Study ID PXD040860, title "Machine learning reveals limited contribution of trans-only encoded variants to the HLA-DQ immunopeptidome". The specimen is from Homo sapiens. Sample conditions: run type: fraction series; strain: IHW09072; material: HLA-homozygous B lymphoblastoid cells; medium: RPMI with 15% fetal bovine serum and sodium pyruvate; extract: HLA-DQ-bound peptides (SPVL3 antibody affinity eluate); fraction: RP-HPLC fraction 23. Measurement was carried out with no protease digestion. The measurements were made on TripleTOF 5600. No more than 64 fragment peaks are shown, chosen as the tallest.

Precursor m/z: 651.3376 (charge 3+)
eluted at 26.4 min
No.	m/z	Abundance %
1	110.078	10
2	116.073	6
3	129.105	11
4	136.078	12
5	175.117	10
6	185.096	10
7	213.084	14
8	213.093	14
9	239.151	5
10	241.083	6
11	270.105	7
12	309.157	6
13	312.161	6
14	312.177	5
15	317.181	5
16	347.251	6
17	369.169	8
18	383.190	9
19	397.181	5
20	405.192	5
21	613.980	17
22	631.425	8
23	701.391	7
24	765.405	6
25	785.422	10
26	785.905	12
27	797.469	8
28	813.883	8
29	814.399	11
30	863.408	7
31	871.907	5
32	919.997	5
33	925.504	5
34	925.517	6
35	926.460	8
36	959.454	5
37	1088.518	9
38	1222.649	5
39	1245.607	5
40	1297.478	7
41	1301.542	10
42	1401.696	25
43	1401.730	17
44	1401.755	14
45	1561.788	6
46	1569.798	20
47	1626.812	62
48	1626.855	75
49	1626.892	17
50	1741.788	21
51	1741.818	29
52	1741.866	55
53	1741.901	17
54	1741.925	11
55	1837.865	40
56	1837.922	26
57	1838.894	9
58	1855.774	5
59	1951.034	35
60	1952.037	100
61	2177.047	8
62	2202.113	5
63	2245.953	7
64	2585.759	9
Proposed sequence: LPDGPAGSWEQLIQERR (fairly confident, 90%)
PTMs: none; Molecular formula: C85H134N26O27; Theoretical neutral mass: 1950.9912 Da; Mass error: -0.1 ppm; Bond coverage: 6 of 16; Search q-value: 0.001; Measured neutral mass: 1950.991 Da; Order taken from the database: P5-A6, G7-R16
Labelled peaks: 175.117 = y1; 1401.730 = y11; 1569.798 = y13; 785.422 = y13^2; 1626.855 = y14; 1741.866 = y15; 1838.894 = y16; 383.190 = b4; 797.469 = y6-NH3; 925.517 = y7-NH3; 863.408 = b9-H2O